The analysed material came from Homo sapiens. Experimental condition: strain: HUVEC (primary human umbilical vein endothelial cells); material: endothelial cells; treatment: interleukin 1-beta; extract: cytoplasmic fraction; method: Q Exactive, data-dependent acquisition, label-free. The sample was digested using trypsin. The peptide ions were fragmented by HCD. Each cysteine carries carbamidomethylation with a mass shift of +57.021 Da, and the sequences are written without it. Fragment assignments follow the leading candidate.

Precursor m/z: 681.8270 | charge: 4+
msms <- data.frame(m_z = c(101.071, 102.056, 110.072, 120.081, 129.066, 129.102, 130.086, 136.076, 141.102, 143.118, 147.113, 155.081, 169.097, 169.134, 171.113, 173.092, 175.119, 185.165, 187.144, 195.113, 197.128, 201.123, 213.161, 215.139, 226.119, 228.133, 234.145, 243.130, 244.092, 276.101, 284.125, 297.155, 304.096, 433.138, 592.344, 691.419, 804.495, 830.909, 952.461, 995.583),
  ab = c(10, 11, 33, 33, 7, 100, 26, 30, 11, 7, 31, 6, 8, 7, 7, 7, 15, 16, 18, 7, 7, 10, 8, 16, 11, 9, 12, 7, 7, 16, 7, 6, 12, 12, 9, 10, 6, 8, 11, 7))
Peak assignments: [(147.113, "y1 +K"), (234.145, "y2 +S"), (830.909, "y14(2+)"), (304.096, "b2 +[Carbamyl]-ME"), (433.138, "b3 +E"), (129.102, "y1-18"), (130.086, "y1-17"), (276.101, "a2"), (284.125, "internal-PAD"), (101.071, "imm(Q)"), (102.056, "imm(E)"), (120.081, "imm(F)")]
Assignment: [Carbamyl]-MEEFKDQLPADECNKLKEEISK
Probability: 60%
Observed mass: 2723.279 Da